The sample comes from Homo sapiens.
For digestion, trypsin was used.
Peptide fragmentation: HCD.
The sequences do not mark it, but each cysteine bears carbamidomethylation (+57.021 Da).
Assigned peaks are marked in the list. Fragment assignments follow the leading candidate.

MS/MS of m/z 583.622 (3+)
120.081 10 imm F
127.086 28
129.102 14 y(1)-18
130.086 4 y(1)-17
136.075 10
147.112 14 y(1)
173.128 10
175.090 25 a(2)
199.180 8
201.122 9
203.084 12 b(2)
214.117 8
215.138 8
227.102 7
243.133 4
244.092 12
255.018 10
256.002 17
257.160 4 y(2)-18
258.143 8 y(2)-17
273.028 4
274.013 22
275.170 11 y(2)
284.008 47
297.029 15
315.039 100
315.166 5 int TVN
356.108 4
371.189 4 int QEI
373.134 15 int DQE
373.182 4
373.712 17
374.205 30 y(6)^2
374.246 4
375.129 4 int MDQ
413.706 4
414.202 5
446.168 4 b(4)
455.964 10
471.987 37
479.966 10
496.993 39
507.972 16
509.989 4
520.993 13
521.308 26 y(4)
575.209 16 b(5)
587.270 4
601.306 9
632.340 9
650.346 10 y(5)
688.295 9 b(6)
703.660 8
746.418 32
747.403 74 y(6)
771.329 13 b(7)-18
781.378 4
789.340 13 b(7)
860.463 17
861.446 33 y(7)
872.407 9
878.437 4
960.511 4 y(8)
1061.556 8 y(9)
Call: AMDQEITVNPQ[Deamidated]FVQK
Match probability: 95%
Modified residues: deamidation on Q11
Molecular formula: C76H121N19O26S
Calculated monoisotopic mass: 1747.8451 Da
Intensity explained: 39%
Bond coverage: 11 of 14
Source protein: COP9 signalosome complex subunit 3 (COPS3, Q9UNS2)
Location: 392-406
Species: Homo sapiens
Measured neutral mass: 1747.844 Da